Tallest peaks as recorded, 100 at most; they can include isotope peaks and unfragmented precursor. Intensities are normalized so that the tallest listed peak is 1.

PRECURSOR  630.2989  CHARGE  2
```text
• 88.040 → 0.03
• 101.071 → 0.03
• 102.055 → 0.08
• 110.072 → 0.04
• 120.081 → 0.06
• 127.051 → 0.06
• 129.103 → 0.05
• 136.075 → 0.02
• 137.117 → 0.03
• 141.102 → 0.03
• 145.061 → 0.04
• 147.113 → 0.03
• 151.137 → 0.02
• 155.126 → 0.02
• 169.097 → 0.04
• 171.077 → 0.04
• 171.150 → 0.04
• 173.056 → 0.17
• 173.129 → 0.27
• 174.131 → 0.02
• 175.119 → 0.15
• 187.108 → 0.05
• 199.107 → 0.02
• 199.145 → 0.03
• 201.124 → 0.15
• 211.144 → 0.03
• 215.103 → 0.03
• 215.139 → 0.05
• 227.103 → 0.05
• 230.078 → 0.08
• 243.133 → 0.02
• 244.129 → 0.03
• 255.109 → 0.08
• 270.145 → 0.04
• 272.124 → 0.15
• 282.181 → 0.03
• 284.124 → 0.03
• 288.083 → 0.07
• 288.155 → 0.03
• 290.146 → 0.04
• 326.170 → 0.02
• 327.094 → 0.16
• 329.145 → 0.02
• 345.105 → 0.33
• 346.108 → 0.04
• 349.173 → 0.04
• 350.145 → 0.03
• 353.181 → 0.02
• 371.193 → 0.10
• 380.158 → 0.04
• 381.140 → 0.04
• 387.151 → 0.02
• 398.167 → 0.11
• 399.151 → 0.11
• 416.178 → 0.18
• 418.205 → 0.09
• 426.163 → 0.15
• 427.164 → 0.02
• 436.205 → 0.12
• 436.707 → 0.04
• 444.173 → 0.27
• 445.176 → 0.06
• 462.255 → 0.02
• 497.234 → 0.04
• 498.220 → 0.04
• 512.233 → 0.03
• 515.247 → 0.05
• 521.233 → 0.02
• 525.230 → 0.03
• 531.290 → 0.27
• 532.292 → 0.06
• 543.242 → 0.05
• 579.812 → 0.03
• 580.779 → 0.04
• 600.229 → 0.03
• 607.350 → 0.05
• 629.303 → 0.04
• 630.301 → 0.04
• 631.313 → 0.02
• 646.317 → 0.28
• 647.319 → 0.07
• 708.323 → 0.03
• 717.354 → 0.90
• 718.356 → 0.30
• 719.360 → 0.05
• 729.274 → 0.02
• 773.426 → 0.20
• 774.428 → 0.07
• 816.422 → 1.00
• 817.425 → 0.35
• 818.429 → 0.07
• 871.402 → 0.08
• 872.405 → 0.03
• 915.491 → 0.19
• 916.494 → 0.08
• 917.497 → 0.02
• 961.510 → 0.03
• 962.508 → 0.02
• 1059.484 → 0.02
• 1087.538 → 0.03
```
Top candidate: GDGDVVADIQDR
Confidence in the match: confident
Modifications: none | Mass error: +3.4 ppm | Intensity explained: 69% | Protein: Male-enhanced antigen 1 (MEA1, Q16626) | Position in protein: 88-99 | Stretches of unproven order: G1-D2
Fragment ions:
y1 +R 175.119
y2 +D 290.146
y3 +Q 418.205
y4 +I 531.290
y5 +D 646.317
y6 +A 717.354
y7 +V 816.422
y8 +V 915.491
y10 +GD 1087.538
b2 +GD 173.056
b3 +G 230.078
b4 +D 345.105
b5 +V 444.173
b6 +V 543.242
b4-H2O 327.094
b5-H2O 426.163
b6-H2O 525.230
a2 145.061
a5 416.178
a6 515.247
p^2 630.301
internal VV-CO 171.150
internal DV-CO 187.108
internal VV 199.145
internal DV 215.103
internal GDV 272.124
internal DGD 288.083
internal GDVV 371.193
internal DGDV 387.151
D immonium 88.040
Q immonium 101.071
b4 M+1 346.108
b5-H2O M+1 427.164
b5 M+1 445.176
y4 M+1 532.292
y5 M+1 647.319
y6 M+1 718.356
y6 M+2 719.360
y7 M+1 817.425
y7 M+2 818.429
y8 M+1 916.494
y8 M+2 917.497

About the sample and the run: Sample source (organism): Homo sapiens. The study maps ATR-dependent phosphorylation in human cells under replication stress induced by hydroxyurea. U2OS cells were SILAC-labelled and treated with hydroxyurea with or without the ATR inhibitor VE-821 for 2 h. Phosphopeptides were quantified in two biological experiments. Recorded for this sample: strain: U2OS; material: cells; time: 2 h; extract: TiO2 phosphopeptide enrichment; method: SILAC; Q Exactive; fraction: TiO2 round 2, SCX fraction 02. The method of fragmentation was HCD.